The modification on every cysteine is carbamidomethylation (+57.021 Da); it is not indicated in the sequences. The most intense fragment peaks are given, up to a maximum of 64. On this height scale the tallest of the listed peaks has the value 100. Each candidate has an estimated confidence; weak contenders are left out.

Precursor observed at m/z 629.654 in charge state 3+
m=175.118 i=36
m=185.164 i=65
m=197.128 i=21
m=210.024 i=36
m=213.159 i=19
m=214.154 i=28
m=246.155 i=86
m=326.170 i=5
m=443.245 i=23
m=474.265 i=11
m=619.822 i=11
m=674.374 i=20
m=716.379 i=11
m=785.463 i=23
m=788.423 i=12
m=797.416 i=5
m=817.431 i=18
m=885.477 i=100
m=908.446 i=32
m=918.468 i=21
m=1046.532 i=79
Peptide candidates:
- QITAASASGNTPNSLLDAR (90%)
Mods: none | Elemental formula: C77H131N25O30 | Theoretical neutral mass: 1885.9494 Da | Share of listed intensity explained: 49% | Bonds covered: 6 of 18 | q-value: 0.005 | Taxon: Pseudomonas putida | Neutral mass: 1885.940 Da
Fragment assignments:
  175.118 y1
  214.154 a2
  246.155 y2
  326.170 b3-NH3
  443.245 y8++
  474.265 y4
  674.374 y6
  788.423 y7
  885.477 y8

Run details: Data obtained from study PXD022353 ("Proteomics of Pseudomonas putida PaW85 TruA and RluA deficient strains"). This sample is of Pseudomonas putida KT2440 origin. Experimental condition: strain: PaW85 (KT2440 isogenic); material: whole cells; genotype: rluA deletion; medium: M9 glucose + casamino acids; time: mid-log phase. Digest: trypsin. The experiment used LTQ Orbitrap XL as its mass spectrometer.